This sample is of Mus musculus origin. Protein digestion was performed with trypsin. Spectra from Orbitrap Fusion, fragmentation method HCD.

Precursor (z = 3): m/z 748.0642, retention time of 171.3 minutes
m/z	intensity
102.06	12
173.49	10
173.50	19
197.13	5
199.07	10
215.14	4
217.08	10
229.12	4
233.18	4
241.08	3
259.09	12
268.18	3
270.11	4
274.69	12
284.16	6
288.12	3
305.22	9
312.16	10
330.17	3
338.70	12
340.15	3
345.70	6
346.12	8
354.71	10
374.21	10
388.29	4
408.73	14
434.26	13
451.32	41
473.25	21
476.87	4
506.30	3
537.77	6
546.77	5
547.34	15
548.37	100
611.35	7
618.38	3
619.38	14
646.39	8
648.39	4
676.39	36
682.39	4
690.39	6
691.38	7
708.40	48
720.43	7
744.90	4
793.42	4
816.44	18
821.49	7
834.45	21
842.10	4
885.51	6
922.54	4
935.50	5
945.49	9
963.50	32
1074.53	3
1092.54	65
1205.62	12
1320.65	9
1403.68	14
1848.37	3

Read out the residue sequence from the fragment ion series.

A neutral mass of 2241.171 Da follows from the precursor at m/z 748.0642 with charge 3+.

For the y series, read from the C-terminus and start from water plus a proton (19.018):
y1 451.32: +432.30 = K(+304.21)
y2 548.37: +97.05 = P
y3 708.40: +160.03 = C(+57.02)
y4 821.49: +113.09 = L/I
y5 922.54: +101.05 = T
From the end of the y ladder to the whole peptide (MH+): 1319.64 = an unread stretch

Here is the b series, read from the N-terminus and starting from a proton (1.007):
b1 434.26: +433.25 = E with the terminal +304.21
b2 547.34: +113.08 = L/I
b3 676.39: +129.05 = E
b5 834.45: +158.06 = possibly A + S, or G + T
b6 963.50: +129.05 = E
b7 1092.54: +129.04 = E
b8 1205.62: +113.08 = L/I
b9 1320.65: +115.03 = D

So far the sequence reads [+304.2071]-ELE<gap 158.06>EELDTLC[+57.0215]PK[+304.2071], with masses in place of the unread parts. Read L as L or I.

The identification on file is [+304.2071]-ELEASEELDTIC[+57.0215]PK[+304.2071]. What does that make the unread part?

AS weighs 158.069, for the gap of 158.06.
Total: 2241.170 Da calculated, 2241.171 Da from the precursor.

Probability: 0.99
Interpreted peaks:
| m/z | ion |
|---|---|
| 548.37 | y2 |
| 1092.54 | b7 |
| 708.40 | y3 |
| 451.32 | y1 |
| 676.39 | b3 |
| 963.50 | b6 |
| 834.45 | b5 |
| 816.44 | b5-H2O |
| 547.34 | b2 |
| 1403.68 | b10-H2O |
| 434.26 | b1 |
| 1205.62 | b8 |
| 102.06 | Imm-E |
| 274.69 | y2 2+ |
| 259.09 | EE internal |
| 354.71 | y3 2+ |
| 199.07 | SE-H2O internal |
| 217.08 | SE internal |
| 312.16 | LDT-H2O internal |
| 1320.65 | b9 |
| 305.22 | tag ion |
| 945.49 | b6-H2O |
| 346.12 | SEE internal |
| 821.49 | y4 |
| 691.38 | y3-NH3 |
| 690.39 | y3-H2O |
| 935.50 | a6 |
| 197.13 | TI-H2O internal |
| 922.54 | y5 |
| 215.14 | TI internal |
| 270.11 | EAS-H2O internal |
| 229.12 | LD internal |
| 648.39 | a3 |
| 1074.53 | b7-H2O |
| 288.12 | EAS internal |
| 241.08 | EE-H2O internal |
| 330.17 | LDT internal |